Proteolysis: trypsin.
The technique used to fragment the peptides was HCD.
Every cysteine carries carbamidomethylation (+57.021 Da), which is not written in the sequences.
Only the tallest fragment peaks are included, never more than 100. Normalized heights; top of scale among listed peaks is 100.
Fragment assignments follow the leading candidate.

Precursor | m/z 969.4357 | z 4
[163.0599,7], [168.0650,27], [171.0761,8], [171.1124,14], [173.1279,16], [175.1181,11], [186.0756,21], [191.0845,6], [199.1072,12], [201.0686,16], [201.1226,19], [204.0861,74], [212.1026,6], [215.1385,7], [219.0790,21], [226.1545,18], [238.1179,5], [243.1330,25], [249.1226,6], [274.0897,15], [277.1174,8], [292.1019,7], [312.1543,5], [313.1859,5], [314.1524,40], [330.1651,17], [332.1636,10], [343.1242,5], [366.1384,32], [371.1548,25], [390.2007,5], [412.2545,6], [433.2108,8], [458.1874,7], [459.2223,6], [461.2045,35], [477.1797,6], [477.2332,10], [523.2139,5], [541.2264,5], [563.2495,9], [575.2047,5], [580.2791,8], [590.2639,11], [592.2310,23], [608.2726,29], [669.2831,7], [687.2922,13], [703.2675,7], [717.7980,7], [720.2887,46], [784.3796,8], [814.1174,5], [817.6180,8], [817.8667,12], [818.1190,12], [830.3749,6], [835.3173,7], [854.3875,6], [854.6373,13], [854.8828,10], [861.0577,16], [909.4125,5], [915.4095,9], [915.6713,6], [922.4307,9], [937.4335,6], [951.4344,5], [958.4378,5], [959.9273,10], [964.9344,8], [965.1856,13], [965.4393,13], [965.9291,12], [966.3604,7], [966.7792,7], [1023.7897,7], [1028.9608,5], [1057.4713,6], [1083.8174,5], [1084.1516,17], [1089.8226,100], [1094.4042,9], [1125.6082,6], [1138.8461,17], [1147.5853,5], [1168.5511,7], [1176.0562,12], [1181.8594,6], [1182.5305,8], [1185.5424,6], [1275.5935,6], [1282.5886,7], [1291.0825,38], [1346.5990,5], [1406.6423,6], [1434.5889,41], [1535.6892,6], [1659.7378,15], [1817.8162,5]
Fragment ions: 175.1181 y1+; 592.2310 y4+; 720.2887 y5+; 835.3173 y6+; 966.3604 y7+; 1094.4042 y8+; 669.2831 y11++; 1434.5889 y12+; 717.7980 y12++; 1659.7378 y14+; 830.3749 y14++; 1817.8162 y16+; 909.4125 y16++; 959.9273 y17++; 1185.5424 y22++; 1291.0825 y24++; 861.0577 y24+++; 937.4335 y26+++; 1023.7897 y29+++; 1057.4713 y30+++; 1089.8226 y31+++; 1138.8461 y32+++; 1181.8594 y33+++; 219.0790 b2+; 332.1636 b3+; 461.2045 b4+; 608.2726 b5+; 575.2047 y4-NH3+; 703.2675 y5-NH3+; 1282.5886 y24-NH3++; 1346.5990 y25-NH3++; 201.0686 b2-H2O+; 314.1524 b3-H2O+; 590.2639 b5-H2O+; 191.0845 a2+; 433.2108 a4+; 580.2791 a5+; 964.9344 prec-H2O++++; 965.1856 prec-NH3++++; 171.1124 int(GL); 173.1279 int(SL-CO); 199.1072 int(PT); 201.1226 int(SL); 212.1026 int(PN); 215.1385 int(LE-CO); 226.1545 int(PK); 243.1330 int(LE); 249.1226 int(EF-CO); 277.1174 int(EF); 312.1543 int(SLE-H2O); 313.1859 int(KPS); 330.1651 int(SLE); 371.1548 int(PTGD); 390.2007 int(LEF); 458.1874 int(PTGDS); 477.2332 int(SLEF); 965.4393 prec-NH3++++ 13C
Suggested sequence: MSLEFPTGDSTQPNGGLSHTGTPKPSGVQMDQPCCR, probability 99%
Elemental formula: C159H252N48O57S4 | Monoisotopic mass: 3873.7179 Da | Matched intensity: 65% | Backbone bonds with an ion: 20 of 35 | Neutral mass: 3873.714 Da | Residues whose order the peaks leave open: M1-S2, G8-S10, T11-Q12, P13-N14, G15-H19, G21-T22, P23-K24, S26-V28, P33-C35